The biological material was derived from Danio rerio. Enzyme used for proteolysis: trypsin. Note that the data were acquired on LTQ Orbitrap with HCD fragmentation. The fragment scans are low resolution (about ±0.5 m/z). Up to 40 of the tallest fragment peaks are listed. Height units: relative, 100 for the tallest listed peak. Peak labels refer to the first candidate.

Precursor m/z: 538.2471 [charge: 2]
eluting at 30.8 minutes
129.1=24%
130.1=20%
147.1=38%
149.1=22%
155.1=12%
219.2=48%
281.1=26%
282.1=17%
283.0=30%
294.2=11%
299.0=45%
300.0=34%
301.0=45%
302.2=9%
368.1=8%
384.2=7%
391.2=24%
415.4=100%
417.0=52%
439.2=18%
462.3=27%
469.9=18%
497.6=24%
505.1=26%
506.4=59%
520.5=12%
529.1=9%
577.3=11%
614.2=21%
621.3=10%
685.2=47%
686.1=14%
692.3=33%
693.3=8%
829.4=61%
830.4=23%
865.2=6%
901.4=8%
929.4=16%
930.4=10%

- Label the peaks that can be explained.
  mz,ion
147.1,y1
294.2,y2
391.2,y3
462.3,y4
577.3,y5
692.3,y6
829.4,y7
415.4,y7^2
384.2,b3
614.2,b5
685.2,b6
929.4,b8
129.1,y1-H2O
219.2,a2
901.4,a8
529.1,prec-H2O^2
686.1,b6+i
693.3,y6+i
830.4,y7+i
930.4,b8+i

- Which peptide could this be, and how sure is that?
  M(+15.99)VHDDAPFK, confident

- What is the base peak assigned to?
  m/z: 415.4 | Ion: y7^2 | Description: the last 7 residues (HDDAPFK), charge 2+

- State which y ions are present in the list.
  y1, y2, y3, y4, y5, y6 and y7.

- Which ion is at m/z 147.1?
  m/z 147.1 is y1: the last residue (K), charge 1+.

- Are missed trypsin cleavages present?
  No missed sites.